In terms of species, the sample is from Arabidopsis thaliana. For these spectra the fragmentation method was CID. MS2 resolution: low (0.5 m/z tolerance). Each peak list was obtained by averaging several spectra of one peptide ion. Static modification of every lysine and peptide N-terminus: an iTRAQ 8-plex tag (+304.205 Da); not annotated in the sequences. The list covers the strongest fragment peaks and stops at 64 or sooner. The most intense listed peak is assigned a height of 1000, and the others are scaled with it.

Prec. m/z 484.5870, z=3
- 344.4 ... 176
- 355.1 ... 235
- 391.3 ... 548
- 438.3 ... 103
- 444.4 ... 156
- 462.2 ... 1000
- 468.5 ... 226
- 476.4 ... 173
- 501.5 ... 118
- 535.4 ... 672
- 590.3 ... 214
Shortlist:
* MVTPGAEATDR 90%
Monoisotopic mass: 1450.7393 Da
Share of listed intensity explained: 66%
Cleavages seen: 3 of 10
Taxon: Arabidopsis thaliana
Labelled peaks: 391.3 y_3, 462.2 y_4, 535.4 b_2, 444.4 y_4-H2O